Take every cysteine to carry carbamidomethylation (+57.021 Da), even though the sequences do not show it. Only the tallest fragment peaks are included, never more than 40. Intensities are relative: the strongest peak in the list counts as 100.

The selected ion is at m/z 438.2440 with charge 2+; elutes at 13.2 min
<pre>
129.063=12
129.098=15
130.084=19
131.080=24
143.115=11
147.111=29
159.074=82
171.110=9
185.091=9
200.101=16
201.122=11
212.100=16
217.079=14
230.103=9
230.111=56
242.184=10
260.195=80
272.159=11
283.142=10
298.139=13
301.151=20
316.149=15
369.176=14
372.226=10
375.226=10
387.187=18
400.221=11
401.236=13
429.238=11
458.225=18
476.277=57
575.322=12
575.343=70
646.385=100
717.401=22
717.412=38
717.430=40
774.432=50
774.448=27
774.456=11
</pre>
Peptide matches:
  TGAAVTDIK, 0.99
PTMs: none; Mass error: -2.9 ppm; Explained intensity: 77%; Bonds covered: 8 of 8; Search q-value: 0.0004; Neutral mass: 874.473 Da
Fragment ions:
- y1-NH3, 130.08
- a2, 131.08
- y1, 147.11
- b2, 159.07
- int(GAA), 200.10
- int(VT), 201.12
- b3-H2O, 212.10
- b3, 230.11
- y2-H2O, 242.18
- y2, 260.20
- int(AVT), 272.16
- b4-H2O, 283.14
- int(VTD-H2O), 298.14
- b4, 301.15
- int(VTD), 316.15
- a5, 372.23
- y3, 375.23
- int(AVTD), 387.19
- b5, 400.22
- prec-H2O^2, 429.24
- y4, 476.28
- y5, 575.34
- y6, 646.39
- y7, 717.41
- y8, 774.43

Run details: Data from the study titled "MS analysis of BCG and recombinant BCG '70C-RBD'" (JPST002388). Sample conditions: organism: Mycobacterium bovis BCG; medium: Sauton medium; extract: SDS-PAGE gel band, in-gel trypsin digest. The sample was digested using trypsin. Instrument of acquisition: TripleTOF 5600.